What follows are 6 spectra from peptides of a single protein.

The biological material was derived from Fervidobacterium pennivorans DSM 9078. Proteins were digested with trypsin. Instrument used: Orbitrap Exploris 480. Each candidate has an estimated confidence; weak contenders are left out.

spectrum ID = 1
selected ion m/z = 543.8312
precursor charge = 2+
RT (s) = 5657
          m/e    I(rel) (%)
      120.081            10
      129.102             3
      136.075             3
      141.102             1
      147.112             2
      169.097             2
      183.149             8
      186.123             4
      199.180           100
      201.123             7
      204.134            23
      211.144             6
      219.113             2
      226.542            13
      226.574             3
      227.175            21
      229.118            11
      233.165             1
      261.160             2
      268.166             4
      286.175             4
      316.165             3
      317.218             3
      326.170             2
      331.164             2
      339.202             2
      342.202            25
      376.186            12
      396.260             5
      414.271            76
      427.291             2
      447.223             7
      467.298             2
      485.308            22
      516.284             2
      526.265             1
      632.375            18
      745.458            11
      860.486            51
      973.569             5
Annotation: imm F 120.08, y1-H2O 129.10, internal AP-CO 141.10, y1 147.11, internal AP 169.10, internal PI-CO 183.15, y2-H2O 186.12, a2 199.18, internal ID-CO 201.12, y2 204.13, internal PI 211.14, internal FA 219.11, b2 227.18, internal ID 229.12, internal LF-CO 233.17, internal LF 261.16, internal PIG 268.17, internal FAP 316.17, y3 317.22, internal APIG 339.20, b3 342.20, internal DLF 376.19, y4-H2O 396.26, y4 414.27, internal DLFA 447.22, y5 485.31, y6 632.38, y7 745.46, y8 860.49, y9 973.57
Top candidate: LIDLFAPIGK [99%]

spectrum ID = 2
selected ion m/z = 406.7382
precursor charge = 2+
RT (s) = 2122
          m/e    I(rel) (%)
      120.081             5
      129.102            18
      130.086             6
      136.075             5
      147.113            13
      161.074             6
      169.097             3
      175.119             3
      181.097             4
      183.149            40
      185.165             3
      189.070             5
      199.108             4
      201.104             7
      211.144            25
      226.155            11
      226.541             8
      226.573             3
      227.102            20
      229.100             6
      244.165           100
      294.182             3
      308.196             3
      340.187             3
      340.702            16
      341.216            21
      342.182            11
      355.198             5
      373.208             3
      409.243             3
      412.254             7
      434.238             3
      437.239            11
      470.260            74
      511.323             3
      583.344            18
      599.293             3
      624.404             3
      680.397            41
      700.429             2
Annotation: y1-H2O 129.10, y1-NH3 130.09, y1 147.11, a2 161.07, b2 189.07, y2-H2O 226.16, y2 244.17, y3 341.22, y4 412.25, y5 511.32, y6 624.40
Top candidate: GMIVAPPK [99%]
Likely interfering peptide: MPLPEPK/2 at m/z 406.22, with b2 229.10, b3 342.18, y3 373.21, y4 470.26, y5 583.34, y6 680.40

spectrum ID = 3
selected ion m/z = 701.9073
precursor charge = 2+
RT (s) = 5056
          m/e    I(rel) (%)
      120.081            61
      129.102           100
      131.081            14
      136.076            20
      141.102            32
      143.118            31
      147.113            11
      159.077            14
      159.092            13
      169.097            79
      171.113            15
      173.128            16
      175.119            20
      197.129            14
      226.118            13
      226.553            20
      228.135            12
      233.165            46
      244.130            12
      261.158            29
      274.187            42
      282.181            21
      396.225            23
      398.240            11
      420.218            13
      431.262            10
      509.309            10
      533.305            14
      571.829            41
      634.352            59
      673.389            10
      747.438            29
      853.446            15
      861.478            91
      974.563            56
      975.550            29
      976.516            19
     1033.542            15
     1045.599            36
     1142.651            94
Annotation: imm F 120.08, internal GT-CO 131.08, internal PA-CO 141.10, internal GT 159.08, internal PA 169.10, y1 175.12, internal IN 228.14, a2 233.17, b2 261.16, internal PAI 282.18, internal PAIN 396.23, y4 420.22, internal PAINI 509.31, y5 533.31, y11²⁺ 571.83, y6 634.35, y7 747.44, y8 861.48, y9 974.56, y10 1045.60, y11 1142.65
Top candidate: IFPAINITLSGTR [99%]

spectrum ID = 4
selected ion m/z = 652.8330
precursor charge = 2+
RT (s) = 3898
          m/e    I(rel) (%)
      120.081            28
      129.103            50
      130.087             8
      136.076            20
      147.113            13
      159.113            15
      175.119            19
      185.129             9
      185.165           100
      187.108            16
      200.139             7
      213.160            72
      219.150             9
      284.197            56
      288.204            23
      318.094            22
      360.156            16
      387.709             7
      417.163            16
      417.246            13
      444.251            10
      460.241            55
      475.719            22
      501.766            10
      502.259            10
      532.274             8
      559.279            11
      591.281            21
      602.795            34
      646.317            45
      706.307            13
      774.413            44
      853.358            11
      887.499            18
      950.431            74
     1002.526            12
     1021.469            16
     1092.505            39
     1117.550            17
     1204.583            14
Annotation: imm F 120.08, y1-H2O 129.10, y1-NH3 130.09, y1 147.11, internal IA 185.13, a2 185.17, b2 213.16, b3 284.20, internal PFD 360.16, y4 460.24, y8²⁺ 475.72, y5 591.28, y6 706.31, y8 950.43, y9 1021.47, y10 1092.51
Top candidate: VIAAPFDMPSEK [99%]

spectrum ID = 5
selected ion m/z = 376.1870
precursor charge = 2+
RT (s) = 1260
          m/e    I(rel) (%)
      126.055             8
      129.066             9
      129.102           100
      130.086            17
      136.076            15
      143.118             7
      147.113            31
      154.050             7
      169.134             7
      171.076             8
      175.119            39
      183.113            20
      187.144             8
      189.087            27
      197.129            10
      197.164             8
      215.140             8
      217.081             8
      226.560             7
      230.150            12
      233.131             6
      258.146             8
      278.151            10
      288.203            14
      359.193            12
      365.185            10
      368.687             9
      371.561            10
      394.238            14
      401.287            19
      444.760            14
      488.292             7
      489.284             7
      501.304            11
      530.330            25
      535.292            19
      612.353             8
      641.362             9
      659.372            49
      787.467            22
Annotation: y1-H2O 129.10, y1-NH3 130.09, y1 147.11, a2 189.09, b2 217.08, y2 278.15, y3 365.19, y5 535.29
Top candidate: SEGISMK [99%]

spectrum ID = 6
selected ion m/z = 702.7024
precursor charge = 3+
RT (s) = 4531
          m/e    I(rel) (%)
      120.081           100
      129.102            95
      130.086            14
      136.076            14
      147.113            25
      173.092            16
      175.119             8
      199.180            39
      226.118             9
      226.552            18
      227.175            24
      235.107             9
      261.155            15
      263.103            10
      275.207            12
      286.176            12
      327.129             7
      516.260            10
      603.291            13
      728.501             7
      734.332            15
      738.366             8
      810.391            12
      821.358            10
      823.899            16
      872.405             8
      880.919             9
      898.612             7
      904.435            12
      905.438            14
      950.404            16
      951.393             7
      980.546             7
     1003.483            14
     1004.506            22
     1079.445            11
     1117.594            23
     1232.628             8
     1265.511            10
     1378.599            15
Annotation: y1-H2O 129.10, y1-NH3 130.09, y1 147.11, y2 261.16, b4 516.26, b5 603.29, y6 728.50, b6 734.33, b14²⁺ 810.39, b7 821.36, y8 898.61, b8 950.40, b9 1079.45, b11 1265.51, b12 1378.60
Top candidate: RMLDSMSEEEGLKLLLNK [99%]

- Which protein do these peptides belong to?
  Transcription termination factor Rho (rho, H9UBJ4).

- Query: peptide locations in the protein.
  SEGISMK (2-8), LIDLFAPIGK (161-170), GMIVAPPK (174-181), VIAAPFDMPSEK (227-238), IFPAINITLSGTR (354-366), RMLDSMSEEEGLKLLLNK (385-402).

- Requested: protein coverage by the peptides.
  Of the 422 residues in the protein, the peptides cover 68, or 16%.